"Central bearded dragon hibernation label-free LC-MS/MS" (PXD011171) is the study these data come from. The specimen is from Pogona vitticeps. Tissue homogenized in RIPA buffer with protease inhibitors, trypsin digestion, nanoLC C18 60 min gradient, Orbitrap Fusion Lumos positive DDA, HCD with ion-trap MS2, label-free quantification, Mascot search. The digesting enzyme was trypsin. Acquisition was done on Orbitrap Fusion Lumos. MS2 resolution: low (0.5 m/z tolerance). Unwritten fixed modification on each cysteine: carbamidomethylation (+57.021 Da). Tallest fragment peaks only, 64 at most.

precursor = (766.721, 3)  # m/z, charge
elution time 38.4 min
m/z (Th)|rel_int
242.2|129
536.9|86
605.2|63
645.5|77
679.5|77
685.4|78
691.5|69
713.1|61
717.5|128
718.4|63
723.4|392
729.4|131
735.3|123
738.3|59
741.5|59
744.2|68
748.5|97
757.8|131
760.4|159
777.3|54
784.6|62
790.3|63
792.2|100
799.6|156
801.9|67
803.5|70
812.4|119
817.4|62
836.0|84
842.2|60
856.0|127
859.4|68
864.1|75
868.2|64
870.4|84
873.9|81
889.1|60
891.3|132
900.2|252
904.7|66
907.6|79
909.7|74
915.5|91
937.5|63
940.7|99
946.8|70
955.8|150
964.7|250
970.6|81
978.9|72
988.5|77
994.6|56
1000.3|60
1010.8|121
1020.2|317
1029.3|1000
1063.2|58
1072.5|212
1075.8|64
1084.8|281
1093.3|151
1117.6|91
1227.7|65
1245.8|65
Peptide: IQEESELSHKEEVDKLQEK (prob. 0.99)
PTMs: none | Monoisotopic mass: 2297.1387 Da | Intensity explained: 48% | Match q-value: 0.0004 | Precursor neutral mass: 2297.141 Da
Assignments: 242.2 -> b2; 645.5 -> y5; 723.4 -> y18-H2O^3 or y18-NH3^3; 729.4 -> y18^3; 735.3 -> y12^2; 760.4 -> y6; 792.2 -> y13^2; 812.4 -> b7-NH3; 859.4 -> y7; 900.2 -> y15^2; 964.7 -> y16^2; 970.6 -> y8-H2O; 988.5 -> y8; 1020.2 -> y17-H2O^2; 1029.3 -> y17^2; 1093.3 -> y18^2; 1117.6 -> y9; 1227.7 -> y10-H2O; 1245.8 -> y10